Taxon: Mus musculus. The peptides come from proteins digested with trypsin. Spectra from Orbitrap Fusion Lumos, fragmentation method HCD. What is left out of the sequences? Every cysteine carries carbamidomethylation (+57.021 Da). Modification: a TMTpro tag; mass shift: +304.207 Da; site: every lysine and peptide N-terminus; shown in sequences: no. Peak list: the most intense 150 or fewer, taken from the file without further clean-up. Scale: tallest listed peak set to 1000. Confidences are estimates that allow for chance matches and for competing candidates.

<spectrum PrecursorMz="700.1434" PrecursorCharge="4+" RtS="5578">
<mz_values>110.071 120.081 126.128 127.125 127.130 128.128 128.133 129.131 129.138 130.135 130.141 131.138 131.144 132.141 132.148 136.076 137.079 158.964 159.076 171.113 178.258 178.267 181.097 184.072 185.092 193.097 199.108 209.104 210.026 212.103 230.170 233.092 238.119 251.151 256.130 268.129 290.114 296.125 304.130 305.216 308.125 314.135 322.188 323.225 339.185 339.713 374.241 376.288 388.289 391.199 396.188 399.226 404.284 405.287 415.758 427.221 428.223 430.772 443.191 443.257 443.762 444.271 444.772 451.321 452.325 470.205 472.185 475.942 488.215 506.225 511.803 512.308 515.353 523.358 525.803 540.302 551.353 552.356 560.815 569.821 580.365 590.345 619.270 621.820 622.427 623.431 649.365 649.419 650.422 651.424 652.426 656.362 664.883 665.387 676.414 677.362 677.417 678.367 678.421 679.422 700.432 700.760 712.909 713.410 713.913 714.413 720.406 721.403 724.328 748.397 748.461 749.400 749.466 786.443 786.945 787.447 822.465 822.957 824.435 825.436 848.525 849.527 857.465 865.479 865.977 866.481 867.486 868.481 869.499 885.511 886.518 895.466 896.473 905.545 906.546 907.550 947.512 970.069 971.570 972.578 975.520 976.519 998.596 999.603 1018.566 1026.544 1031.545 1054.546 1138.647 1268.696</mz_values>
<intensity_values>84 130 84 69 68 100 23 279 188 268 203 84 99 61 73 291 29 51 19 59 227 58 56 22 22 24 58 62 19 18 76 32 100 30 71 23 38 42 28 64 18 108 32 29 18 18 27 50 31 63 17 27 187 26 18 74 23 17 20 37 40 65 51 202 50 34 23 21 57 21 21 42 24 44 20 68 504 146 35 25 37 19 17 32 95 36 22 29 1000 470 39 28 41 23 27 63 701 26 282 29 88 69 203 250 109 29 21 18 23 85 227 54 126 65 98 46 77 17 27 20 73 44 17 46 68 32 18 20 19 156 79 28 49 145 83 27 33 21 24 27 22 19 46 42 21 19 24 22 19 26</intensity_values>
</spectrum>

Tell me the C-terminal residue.
K, lysine.

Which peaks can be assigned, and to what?
451.321,y1 +K
580.365,y2 +E
677.417,y3 +P
748.461,y4 +A
885.511,y5 +H
443.257,y5²⁺
998.596,y6 +L
712.909,y10²⁺
786.443,y11²⁺ +F
865.479,y13²⁺ +SA
975.520,y15²⁺ +GY
404.284,b1 +V
551.353,b2 +F
650.422,b3 +V
848.525,b5 +PT
905.545,b6 +G
868.481,y5-NH3
376.288,a1
523.358,a2
622.427,a3
159.076,internal TG
171.113,internal PT-CO
181.097,internal PT-H2O
185.092,internal PS
199.108,internal PT
209.104,internal HA
238.119,internal PTG-H2O
251.151,internal LH
256.130,internal PTG
290.114,internal GYS-H2O
296.125,internal PSE-H2O
308.125,internal GYS
314.135,internal PSE
322.188,internal LHA
427.221,internal PSEI
506.225,internal PTGYS
540.302,internal PSEIL
677.362,internal PSEILH
110.071,imm. H
120.081,imm. F
136.076,imm. Y
305.216,tag ion
126.128,tag reporter
127.125,tag reporter
127.130,tag reporter
128.128,tag reporter
128.133,tag reporter
129.131,tag reporter
129.138,tag reporter
130.135,tag reporter
130.141,tag reporter
131.138,tag reporter
131.144,tag reporter
132.141,tag reporter
132.148,tag reporter
137.079,imm. Y iso1
405.287,b1 iso1
428.223,internal PSEI iso1
443.762,y5²⁺ iso1
452.325,y1 iso1
552.356,b2 iso1
623.431,a3 iso1
651.424,b3 iso1
652.426,b3 iso2
678.367,internal PSEILH iso1
678.421,y3 iso1
679.422,y3 iso2
713.410,y10²⁺ iso1
713.913,y10²⁺ iso2
714.413,y10²⁺ iso3
749.466,y4 iso1
786.945,y11²⁺ iso1
787.447,y11²⁺ iso2
849.527,b5 iso1
865.977,y13²⁺ iso1
866.481,y13²⁺ iso2
886.518,y5 iso1
906.546,b6 iso1
907.550,b6 iso2
999.603,y6 iso1

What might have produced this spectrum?
VFVPTGYSAFPSEILHAPEK (very strong, 99%)

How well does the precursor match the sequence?
By calculation the m/z is 700.1410, which means an error of +3.5 ppm.

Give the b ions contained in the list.
b1, b2, b3, b5 and b6.